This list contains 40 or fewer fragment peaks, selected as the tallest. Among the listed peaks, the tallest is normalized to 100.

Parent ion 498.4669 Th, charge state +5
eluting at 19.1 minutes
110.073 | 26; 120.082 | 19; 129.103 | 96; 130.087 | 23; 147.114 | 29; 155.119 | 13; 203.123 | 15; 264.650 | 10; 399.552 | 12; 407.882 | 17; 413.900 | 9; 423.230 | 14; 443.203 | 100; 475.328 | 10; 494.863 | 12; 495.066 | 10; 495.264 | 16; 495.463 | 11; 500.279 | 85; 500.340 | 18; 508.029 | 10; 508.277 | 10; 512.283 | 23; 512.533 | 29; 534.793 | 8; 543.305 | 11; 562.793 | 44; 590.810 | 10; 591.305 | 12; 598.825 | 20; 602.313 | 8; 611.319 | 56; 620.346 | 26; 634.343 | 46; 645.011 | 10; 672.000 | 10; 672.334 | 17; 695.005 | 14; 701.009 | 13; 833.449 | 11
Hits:
  GRNDLKRPMQAPPGHDQDSLKK - high
Mods: none | Elemental formula: C104H174N36O33S | Intensity explained: 66% | From protein: Golgi-associated PDZ and coiled-coil motif-containing protein (GOPC, Q9HD26) | Organism: Homo sapiens | Order not shown by the fragments: G1-D4, R7-M9, P13-H15, D16-D18, L20-K21
Assignments:
* 110.073 = H immonium
* 129.103 = y(1)-H2O
* 130.087 = y(1)-NH3
* 147.114 = y(1)
* 399.552 = b(10)^3
* 407.882 = y(11)^3
* 423.230 = b(11)^3
* 443.203 = b(4)
* 475.328 = y(4)
* 494.863 = parent-H2O^5
* 495.066 = parent-NH3^5
* 495.264 = parent-NH3^5 isotope
* 495.463 = parent-NH3^5 2nd isotope
* 534.793 = b(9)^2
* 562.793 = y(10)^2
* 598.825 = b(10)^2
* 602.313 = y(16)^3
* 611.319 = y(11)^2
* 634.343 = b(11)^2
* 645.011 = y(17)^3
* 672.000 = b(18)^3
* 672.334 = b(18)^3 isotope
* 701.009 = b(19)^3
* 833.449 = y(7)

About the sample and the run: Source organism: Homo sapiens. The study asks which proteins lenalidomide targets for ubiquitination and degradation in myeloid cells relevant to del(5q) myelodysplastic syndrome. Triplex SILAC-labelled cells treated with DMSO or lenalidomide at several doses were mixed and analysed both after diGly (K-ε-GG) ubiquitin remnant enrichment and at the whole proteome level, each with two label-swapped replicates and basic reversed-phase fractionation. Recorded for this sample: extract: whole proteome; method: triplex SILAC (light/medium/heavy), basic reversed-phase fractionation, Q Exactive; silac mix: light lenalidomide 1 uM, medium lenalidomide 10 uM, heavy DMSO; fraction: 01. Proteolytic enzyme: trypsin. The method of fragmentation was HCD.